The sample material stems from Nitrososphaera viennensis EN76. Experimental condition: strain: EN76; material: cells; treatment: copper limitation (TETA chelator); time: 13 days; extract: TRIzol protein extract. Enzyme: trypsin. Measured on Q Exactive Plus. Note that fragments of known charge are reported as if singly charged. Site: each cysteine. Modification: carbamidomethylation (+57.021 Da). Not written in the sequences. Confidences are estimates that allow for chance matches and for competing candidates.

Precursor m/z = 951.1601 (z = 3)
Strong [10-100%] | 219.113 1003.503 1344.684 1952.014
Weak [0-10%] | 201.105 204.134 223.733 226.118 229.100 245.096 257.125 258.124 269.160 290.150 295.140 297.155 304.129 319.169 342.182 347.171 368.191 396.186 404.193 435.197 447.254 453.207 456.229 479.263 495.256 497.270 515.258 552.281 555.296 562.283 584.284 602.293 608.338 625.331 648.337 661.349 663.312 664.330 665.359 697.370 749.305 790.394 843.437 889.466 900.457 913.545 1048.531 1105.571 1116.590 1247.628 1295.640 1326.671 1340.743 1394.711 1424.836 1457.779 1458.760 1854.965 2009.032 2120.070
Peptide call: AFAGPASLQGPPSNVLPMLNVEVDKDGK (almost certain, 99%)
Modified residues: none; Molecular formula: C126H203N33O40S; Calculated mass: 2850.4586 Da; Matched intensity: 79%; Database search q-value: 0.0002; Stretches of unproven order: A1-F2, P5-A6, L8-Q9, P12-N14, K25-D26, G27-K28
Annotated peaks: 201.105 [b2-18], 204.134 [y2], 219.113 [b2], 226.118 [internal-AGP], 229.100 [internal-PM], 290.150 [b3], 297.155 [internal-AGPA], 347.171 [b4], 396.186 [internal-PPSN], 447.254 [y4], 456.229 [internal-PMLN], 495.256 [internal-PPSNV], 497.270 [internal-PASLQ], 515.258 [b6], 555.296 [internal-PMLNV], 562.283 [y5], 584.284 [b7-18], 602.293 [b7], 608.338 [internal-PPSNVL], 661.349 [y6], 664.330 [y12-17^2], 697.370 [b8-18], 790.394 [y7], 843.437 [b9], 889.466 [y8], 900.457 [b10], 1003.503 [y9], 1116.590 [y10], 1247.628 [y11], 1295.640 [b14], 1326.671 [y12-18], 1344.684 [y12], 1394.711 [b15], 1457.779 [y13], 1854.965 [y17], 1952.014 [y18], 2009.032 [y19], 2120.070 [y20-17]